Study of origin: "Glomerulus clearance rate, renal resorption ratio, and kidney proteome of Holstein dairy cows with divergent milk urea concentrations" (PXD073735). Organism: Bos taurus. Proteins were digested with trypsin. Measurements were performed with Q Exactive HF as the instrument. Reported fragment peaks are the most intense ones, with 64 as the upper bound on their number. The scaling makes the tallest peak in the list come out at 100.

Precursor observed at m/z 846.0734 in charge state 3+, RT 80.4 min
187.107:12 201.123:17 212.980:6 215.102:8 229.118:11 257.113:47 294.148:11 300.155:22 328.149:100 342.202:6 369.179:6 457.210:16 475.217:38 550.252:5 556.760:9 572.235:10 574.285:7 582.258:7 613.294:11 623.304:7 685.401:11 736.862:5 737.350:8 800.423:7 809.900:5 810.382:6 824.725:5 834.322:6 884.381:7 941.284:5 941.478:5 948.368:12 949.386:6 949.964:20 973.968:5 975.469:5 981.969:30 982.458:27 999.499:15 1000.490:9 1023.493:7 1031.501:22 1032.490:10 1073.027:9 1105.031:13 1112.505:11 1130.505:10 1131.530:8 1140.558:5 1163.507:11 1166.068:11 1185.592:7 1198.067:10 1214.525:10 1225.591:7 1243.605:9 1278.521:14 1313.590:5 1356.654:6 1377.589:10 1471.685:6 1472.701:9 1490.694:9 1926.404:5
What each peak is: 294.148 y2 +M(+15.99)K | 457.210 y3 +Y | 572.235 y4 +D | 834.322 y6 +FD | 948.368 y7 +N | 1163.507 y9 +SK | 582.258 y9^2 | 1278.521 y10 +D | 1377.589 y11 +V | 1490.694 y12 +L | 809.900 y13^2 +K | 981.969 y16^2 +GTW | 1031.501 y17^2 +V | 1105.031 y18^2 +F | 1140.558 y19^2 +A | 1198.067 y20^2 +D | 257.113 b2 +(+42.01)-VD | 328.149 b3 +A | 475.217 b4 +F | 574.285 b5 +V | 884.381 y7-CH4SO | 550.252 y9-CH4SO^2 | 1214.525 y10-CH4SO | 1313.590 y11-CH4SO | 1472.701 y12-H2O | 949.964 y16-CH4SO^2 | 999.499 y17-CH4SO^2 | 1073.027 y18-CH4SO^2 | 1131.530 y19-H2O^2 | 1166.068 y20-CH4SO^2 | 613.294 b6-H2O | 973.968 b17-H2O^2 | 229.118 a2 | 300.155 a3 | 187.107 int(VD-CO) | 215.102 int(VD)
Plausible peptides:
1. (+42.01)-VDAFVGTWKLVDSKNFDDYM(+15.99)K, confident, 99%
Formula: C116H170N26O36S; Precursor mass error: -0.3 ppm; Bonds covered: 15 of 20; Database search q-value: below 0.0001